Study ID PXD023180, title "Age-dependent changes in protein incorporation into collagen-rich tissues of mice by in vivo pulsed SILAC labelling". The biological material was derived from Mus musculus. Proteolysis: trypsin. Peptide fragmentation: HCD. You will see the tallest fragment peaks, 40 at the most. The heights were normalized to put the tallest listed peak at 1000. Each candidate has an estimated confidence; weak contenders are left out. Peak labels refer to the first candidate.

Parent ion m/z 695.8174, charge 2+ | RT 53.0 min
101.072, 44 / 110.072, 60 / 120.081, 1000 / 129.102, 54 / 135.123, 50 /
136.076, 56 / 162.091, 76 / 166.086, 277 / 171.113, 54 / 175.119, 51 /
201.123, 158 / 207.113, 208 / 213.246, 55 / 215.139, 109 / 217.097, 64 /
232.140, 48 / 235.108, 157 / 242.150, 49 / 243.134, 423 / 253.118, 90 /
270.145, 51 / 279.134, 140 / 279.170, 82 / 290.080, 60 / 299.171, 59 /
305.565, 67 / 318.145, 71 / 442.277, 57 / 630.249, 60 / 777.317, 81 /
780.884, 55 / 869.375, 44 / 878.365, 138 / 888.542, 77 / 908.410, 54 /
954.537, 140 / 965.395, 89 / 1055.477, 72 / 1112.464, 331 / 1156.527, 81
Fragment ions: 166.086 y1 | 279.170 y2 | 908.410 y7 | 1055.477 y8 | 1156.527 y9 | 235.108 b2 | 869.375 b7 | 1112.464 b9 | 217.097 b2-H2O | 318.145 b3-H2O | 207.113 a2 | 101.072 imm. Q | 120.081 imm. F
Shortlist:
* FSTFDRDQDLF	almost certain
Chemical formula: C63H87N15O21; Calculated mass: 1389.6201 Da; Precursor error: +0.1 ppm; Explained intensity: 51%; Protein: Microfibril-associated glycoprotein 4 (Mfap4, Q9D1H9); Organism: Mus musculus; Peptide ends: one end was not made by the enzyme; Stretches of unproven order: F1-S2, D5-D7, Q8-D9